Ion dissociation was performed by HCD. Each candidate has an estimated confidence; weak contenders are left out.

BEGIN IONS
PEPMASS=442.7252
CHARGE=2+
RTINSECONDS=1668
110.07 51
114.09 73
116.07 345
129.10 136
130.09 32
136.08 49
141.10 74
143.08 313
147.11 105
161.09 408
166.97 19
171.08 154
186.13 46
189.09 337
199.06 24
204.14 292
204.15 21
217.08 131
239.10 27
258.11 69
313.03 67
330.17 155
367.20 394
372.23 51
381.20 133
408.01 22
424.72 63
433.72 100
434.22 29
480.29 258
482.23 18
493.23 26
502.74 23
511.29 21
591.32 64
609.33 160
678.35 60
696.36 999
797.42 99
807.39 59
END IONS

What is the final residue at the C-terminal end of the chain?
K (lysine).

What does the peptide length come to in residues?
It contains 8 residues.

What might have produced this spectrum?
1. STSELYGK [secure, 99%]

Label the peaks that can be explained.
129.10 = y1-18, 130.09 = y1-17, 136.08 = imm. Y, 147.11 = y1, 161.09 = a2, 171.08 = b2-18, 186.13 = y2-18, 189.09 = b2, 204.14 = y2, 217.08 = SE internal, 258.11 = b3-18, 330.17 = SEL internal, 367.20 = y3, 433.72 = precursor-18^2+, 480.29 = y4, 493.23 = SELY internal, 591.32 = y5-18, 609.33 = y5, 678.35 = y6-18, 696.36 = y6, 797.42 = y7

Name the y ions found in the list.
y1, y2, y3, y4, y5, y6 and y7.

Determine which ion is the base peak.
m/z 696.36 = y6; the last 6 residues (SELYGK), charge 1+.

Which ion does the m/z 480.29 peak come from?
The ion at m/z 480.29 is y4, corresponding to the last 4 residues (LYGK), charge 1+.

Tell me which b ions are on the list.
b2.